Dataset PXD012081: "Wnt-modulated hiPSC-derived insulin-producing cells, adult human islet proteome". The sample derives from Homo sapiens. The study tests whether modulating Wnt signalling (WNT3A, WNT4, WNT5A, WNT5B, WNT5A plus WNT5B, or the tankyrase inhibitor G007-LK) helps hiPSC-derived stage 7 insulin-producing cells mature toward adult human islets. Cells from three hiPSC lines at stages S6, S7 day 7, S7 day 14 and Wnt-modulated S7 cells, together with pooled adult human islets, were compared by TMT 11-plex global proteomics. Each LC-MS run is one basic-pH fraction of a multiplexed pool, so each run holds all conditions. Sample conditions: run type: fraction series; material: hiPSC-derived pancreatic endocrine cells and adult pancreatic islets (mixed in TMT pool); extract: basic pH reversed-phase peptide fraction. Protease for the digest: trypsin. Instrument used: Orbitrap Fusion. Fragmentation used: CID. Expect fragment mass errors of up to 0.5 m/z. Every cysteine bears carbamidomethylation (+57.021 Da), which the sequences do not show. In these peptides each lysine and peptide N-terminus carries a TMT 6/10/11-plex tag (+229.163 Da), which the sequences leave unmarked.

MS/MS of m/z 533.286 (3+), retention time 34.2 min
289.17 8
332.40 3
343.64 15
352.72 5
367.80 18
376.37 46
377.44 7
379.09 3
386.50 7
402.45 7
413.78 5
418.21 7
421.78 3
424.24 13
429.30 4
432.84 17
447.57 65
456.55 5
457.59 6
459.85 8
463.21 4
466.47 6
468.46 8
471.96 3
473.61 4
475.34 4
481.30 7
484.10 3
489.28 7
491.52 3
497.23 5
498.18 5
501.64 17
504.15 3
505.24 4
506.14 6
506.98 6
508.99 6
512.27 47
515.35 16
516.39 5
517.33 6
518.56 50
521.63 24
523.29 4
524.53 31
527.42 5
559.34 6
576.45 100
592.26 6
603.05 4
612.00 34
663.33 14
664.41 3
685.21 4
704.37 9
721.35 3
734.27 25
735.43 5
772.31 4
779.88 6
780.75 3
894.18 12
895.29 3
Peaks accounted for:
* 376.37 = y1 +K
* 704.37 = y4 +QEA
* 432.84 = y5++ +C
* 592.26 = b4
* 663.33 = b5 +A
* 734.27 = b6 +A
* 367.80 = b6++
* 894.18 = b7 +C
* 612.00 = b10++ +QEA
* 447.57 = b7++ or y2
* 576.45 = y3 or b9++
* 377.44 = y1 M+1
* 664.41 = b5 M+1
* 735.43 = b6 M+1
* 895.29 = b7 M+1
Likeliest peptide: AGAYAACQEAK
Reliability: 0.99
Modified residues: only the fixed ones; Chemical formula: C63[13C]8H114N16[15N]2O21S; Monoisotopic mass: 1596.8336 Da; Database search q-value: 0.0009; Protein match: E3 ubiquitin-protein ligase UBR1 (UBR1, Q8IWV7); Location: 273-283; Neutral mass: 1596.836 Da